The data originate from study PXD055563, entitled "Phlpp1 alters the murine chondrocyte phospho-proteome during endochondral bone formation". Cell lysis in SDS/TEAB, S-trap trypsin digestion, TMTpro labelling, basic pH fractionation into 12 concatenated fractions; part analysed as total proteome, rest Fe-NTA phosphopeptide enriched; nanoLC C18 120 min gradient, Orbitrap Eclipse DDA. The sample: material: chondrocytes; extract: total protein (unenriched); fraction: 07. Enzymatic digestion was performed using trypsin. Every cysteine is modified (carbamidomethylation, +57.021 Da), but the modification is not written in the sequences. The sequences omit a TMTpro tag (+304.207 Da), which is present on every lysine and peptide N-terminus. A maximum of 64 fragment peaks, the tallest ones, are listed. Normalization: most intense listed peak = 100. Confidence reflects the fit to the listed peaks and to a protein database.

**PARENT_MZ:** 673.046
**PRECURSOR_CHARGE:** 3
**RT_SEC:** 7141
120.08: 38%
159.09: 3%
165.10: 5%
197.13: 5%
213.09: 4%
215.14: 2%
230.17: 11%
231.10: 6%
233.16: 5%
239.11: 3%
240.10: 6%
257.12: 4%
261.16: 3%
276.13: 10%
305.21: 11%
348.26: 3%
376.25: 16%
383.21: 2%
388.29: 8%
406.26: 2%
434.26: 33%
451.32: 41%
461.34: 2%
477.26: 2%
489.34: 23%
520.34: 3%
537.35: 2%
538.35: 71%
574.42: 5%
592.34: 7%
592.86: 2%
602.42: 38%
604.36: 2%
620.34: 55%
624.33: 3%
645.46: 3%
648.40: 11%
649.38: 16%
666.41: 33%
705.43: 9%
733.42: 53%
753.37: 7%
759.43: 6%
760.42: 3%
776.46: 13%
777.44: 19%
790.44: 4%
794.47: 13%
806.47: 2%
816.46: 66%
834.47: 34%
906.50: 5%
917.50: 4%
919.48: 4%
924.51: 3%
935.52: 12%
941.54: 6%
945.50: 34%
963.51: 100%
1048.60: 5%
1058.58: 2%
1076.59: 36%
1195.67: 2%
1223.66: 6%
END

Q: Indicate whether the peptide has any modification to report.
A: No, there is none to report.

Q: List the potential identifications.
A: EWLTELFQQSK
Reliability: secure, 99%
Close rivals: none

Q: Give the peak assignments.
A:
120.08  immonium F
159.09  immonium W
197.13  internal-LT-18
213.09  internal-TE-18
215.14  internal-LT
231.10  internal-TE
233.16  internal-LF-28
257.12  internal-QQ
261.16  internal-LF
276.13  internal-FQ
305.21  tag ion
406.26  a1
434.26  b1
451.32  y1
520.34  y2-18
538.35  y2
592.34  y7^2+
620.34  b2
648.40  y3-18
649.38  y3-17
666.41  y3
705.43  a3
733.42  b3
776.46  y4-18
777.44  y4-17
794.47  y4
806.47  a4
816.46  b4-18
834.47  b4
924.51  y5-17
935.52  a5
941.54  y5
945.50  b5-18
963.51  b5
1048.60  a6
1058.58  b6-18
1076.59  b6
1195.67  a7
1223.66  b7